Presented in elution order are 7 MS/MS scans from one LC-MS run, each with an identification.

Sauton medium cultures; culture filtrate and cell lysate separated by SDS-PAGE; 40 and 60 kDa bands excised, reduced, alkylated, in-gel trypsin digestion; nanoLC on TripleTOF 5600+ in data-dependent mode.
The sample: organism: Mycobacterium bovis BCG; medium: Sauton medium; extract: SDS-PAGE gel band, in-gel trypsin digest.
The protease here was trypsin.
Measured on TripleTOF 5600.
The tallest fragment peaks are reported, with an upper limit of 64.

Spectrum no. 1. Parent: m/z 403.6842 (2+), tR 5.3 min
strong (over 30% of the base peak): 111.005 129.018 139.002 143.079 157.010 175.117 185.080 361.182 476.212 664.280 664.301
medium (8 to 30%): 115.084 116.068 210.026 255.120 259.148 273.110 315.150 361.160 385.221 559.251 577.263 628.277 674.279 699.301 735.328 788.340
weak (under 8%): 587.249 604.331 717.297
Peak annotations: y1 +R at 175.117, y3 +AD at 361.182, y4 +D at 476.212, y5 +T at 577.263, y6 +S at 664.280, y7 +A at 735.328, b2 +AA at 143.079, y5-H2O at 559.251
Proposed peptide: AASTDADR [secure, 99%]
Molecular formula: C30H51N11O15 | Theoretical neutral mass: 805.3566 Da | Mass error: -3.4 ppm | Intensity explained: 38%

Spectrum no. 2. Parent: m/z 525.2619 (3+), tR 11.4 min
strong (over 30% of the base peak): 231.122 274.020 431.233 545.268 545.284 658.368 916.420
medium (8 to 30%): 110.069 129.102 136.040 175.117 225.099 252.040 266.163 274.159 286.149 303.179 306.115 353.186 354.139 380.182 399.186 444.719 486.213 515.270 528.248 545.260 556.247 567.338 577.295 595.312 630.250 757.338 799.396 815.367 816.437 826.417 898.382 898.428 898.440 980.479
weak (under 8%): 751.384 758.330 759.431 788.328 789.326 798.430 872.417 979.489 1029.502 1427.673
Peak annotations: y1 +R at 175.117, y2 +Q at 303.179, y3 +Q at 431.233, y4 +N at 545.284, y5 +I at 658.368, y7 +GT at 816.437, b2 +KH at 266.163, b5 +SEI at 595.312, b7 +M[Dioxidation]G at 815.367, b8 +T at 916.420, b9 +I at 1029.502, y2-NH3 at 286.149, y4-NH3 at 528.248, y7-H2O at 798.430, y7-NH3 at 799.396, y12-H2O at 1427.673, b7-H2O^2 at 399.186, HS internal at 225.099, HSE internal at 354.139, Imm-H at 110.069
Proposed peptide: KHSEIM[Dioxidation]GTINQQR [probable, 90%]
Molecular formula: C63H108N22O23S | Theoretical neutral mass: 1572.7678 Da | Mass error: -2.5 ppm | Intensity explained: 54%

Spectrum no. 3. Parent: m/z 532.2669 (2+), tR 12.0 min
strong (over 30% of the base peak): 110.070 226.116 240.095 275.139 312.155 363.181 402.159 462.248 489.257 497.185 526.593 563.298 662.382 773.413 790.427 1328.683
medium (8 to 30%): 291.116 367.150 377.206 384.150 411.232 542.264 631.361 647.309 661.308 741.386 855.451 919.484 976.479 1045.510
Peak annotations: y3 +TDK at 363.181, y4 +V at 462.248, y5 +T at 563.298, y6 +V at 662.382, y7 +Q at 790.427, y8 +E at 919.484, y9 +G at 976.479, b4 at 402.159, y7-NH3 at 773.413, b4-H2O at 384.150
Proposed peptide: SGEQVTVTDK [secure, 99%]
Molecular formula: C43H74N12O19 | Theoretical neutral mass: 1062.5193 Da | Mass error: -0.1 ppm | Intensity explained: 48%

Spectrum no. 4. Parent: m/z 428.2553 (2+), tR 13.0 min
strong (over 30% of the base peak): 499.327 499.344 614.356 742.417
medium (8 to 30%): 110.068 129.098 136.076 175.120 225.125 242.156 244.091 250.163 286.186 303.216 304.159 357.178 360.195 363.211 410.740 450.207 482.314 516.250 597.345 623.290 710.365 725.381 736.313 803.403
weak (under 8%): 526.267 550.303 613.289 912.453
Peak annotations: y1 +R at 175.120, y2 +K at 303.216, y4 +PV at 499.327, y5 +D at 614.356, y6 +Q at 742.417, b3 +LQD at 357.178, y2-NH3 at 286.186, y4-NH3 at 482.314, y5-NH3 at 597.345, y6-NH3 at 725.381, b2-NH3 at 225.125, QD internal at 244.091
Proposed peptide: LQDPVKR [secure, 98%]
Molecular formula: C37H66N12O11 | Theoretical neutral mass: 854.4974 Da | Mass error: -1.6 ppm | Intensity explained: 51%

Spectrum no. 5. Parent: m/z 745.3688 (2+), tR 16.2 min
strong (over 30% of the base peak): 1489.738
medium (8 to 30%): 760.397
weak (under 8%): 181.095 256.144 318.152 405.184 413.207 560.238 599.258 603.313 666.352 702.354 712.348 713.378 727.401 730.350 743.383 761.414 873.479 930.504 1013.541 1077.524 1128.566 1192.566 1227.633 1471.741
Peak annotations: y8 at 760.397, y9 +I at 873.479, y10 +G at 930.504, y11 +M[Oxidation] at 1077.524, y12 +D at 1192.566, b4 at 413.207, b5 +M[Oxidation] at 560.238, b7 +GI at 730.350, y8-NH3 at 743.383, y11-CH4SO at 1013.541, y12-CH4SO at 1128.566, y13-CH4SO at 1227.633, b2-H2O at 181.095, b6-H2O at 599.258, b7-CH4SO at 666.352, a7 at 702.354, p at 1489.738
Proposed peptide: PTVDM[Oxidation]GIPGASVSSR [probable, 90%]
Molecular formula: C61H104N18O23S | Theoretical neutral mass: 1488.7242 Da | Mass error: -0.8 ppm | Intensity explained: 91%

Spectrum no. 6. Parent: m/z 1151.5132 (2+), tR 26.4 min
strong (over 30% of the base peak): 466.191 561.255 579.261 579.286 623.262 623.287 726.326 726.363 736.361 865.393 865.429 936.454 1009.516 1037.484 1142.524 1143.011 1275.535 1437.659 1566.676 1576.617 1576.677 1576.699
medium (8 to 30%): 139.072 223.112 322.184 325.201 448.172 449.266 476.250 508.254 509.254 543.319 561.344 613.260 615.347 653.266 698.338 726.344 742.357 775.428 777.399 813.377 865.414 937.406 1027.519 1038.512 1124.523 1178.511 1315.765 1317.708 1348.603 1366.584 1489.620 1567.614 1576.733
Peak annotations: y2 +FR at 322.184, y4 +DA at 508.254, y5 +D at 623.287, y6 +I at 736.361, y7 +E at 865.414, y8 +A at 936.454, y9 +T at 1037.484, y10 +S at 1124.523, y11 +C[Trioxidation] at 1275.535, y13 +TL at 1489.620, y14 +S at 1576.677, b4 at 466.191, b5 +I at 579.286, b6 +F at 726.344, b7 +S at 813.377, b9 +TL at 1027.519, b10 +C[Trioxidation] at 1178.511, b12 +ST at 1366.584, b14 +AE at 1566.676, b9-H2O at 1009.516, p-H2O^2 at 1142.524, p-NH3^2 at 1143.011, SQIF internal at 476.250
Proposed peptide: SYSQIFSTLC[Trioxidation]STAEIDDAFR [probable, 90%]
Molecular formula: C98H148N24O38S | Theoretical neutral mass: 2301.0107 Da | Mass error: +0.5 ppm | Intensity explained: 51%

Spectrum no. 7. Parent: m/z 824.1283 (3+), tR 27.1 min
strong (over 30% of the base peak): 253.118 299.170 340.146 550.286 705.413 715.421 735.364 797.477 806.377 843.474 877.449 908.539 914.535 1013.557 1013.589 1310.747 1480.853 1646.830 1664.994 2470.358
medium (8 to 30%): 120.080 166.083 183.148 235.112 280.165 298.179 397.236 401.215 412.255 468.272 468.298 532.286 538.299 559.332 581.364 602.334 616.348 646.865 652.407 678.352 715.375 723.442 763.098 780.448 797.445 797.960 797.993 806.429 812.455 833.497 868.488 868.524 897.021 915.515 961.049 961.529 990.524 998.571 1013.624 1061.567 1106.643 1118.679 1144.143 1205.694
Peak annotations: y2 +SF at 253.118, y3 +S at 340.146, y5 +PI at 550.286, y6 +Q at 678.352, y7 +G at 735.364, y9 +AA at 877.449, y10 +L at 990.524, y11 +A at 1061.567, b3 +VAQ at 299.170, b4 +I at 412.255, b5 +F at 559.332, b6 +G at 616.348, b7 +V at 715.421, b8 +Q at 843.474, b10 +AV at 1013.589, b13 +PTV at 1310.747, b15 +VA at 1480.853, b17 +LA at 1664.994, y2-H2O at 235.112, y5-H2O at 532.286, VPT-H2O internal at 280.165, VPT internal at 298.179, PTVVAL internal at 581.364, Imm-F at 120.080
Proposed peptide: VAQIFGVQAVPTVVALAAGQPISSF [secure, 99%]
Molecular formula: C115H184N28O32 | Theoretical neutral mass: 2469.3631 Da | Mass error: -0.0 ppm | Intensity explained: 49%